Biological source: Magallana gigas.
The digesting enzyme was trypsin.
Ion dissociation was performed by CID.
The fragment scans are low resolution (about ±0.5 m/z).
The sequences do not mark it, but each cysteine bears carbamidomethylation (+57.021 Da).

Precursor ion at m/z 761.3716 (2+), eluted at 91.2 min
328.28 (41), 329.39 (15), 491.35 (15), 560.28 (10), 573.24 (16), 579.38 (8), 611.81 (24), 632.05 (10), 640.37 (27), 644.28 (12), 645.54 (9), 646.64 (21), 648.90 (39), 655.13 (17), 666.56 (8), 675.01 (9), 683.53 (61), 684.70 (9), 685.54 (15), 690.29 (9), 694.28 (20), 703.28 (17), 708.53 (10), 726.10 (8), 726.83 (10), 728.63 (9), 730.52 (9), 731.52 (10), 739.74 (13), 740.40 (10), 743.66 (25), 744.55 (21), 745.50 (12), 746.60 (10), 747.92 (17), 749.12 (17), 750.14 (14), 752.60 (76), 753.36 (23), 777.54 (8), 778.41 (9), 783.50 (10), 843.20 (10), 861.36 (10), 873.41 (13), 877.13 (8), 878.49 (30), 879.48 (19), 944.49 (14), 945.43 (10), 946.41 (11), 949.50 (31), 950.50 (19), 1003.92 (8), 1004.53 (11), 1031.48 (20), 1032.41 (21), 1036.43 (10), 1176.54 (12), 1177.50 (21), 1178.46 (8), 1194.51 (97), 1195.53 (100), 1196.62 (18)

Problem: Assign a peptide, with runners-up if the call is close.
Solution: NQCGIATQASYPLV
Confidence: 0.99

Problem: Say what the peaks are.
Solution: 328.28 y3 | 491.35 y4 | 560.28 y5-H2O | 573.24 b5 | 644.28 b6 | 752.60 p-H2O++ | 777.54 y7 | 873.41 b8 | 878.49 y8 | 879.48 y8 13C | 944.49 b9 | 945.43 b9 13C | 949.50 y9 | 950.50 y9 13C | 1031.48 b10 | 1176.54 b11-H2O | 1177.50 b11-NH3 | 1178.46 b11-NH3 13C | 1194.51 b11

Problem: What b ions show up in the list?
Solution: b5, b6, b8, b9, b10 and b11.

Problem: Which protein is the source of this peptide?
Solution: Cathepsin L (A0A8W8J5G8), residues 347 to 360; it is shared, with other genes numbering 1.

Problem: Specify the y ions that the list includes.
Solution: y3, y4, y7, y8 and y9.

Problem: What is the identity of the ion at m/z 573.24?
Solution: Peak at m/z 573.24, assigned b5: the first 5 residues (NQCGI), charge 1+.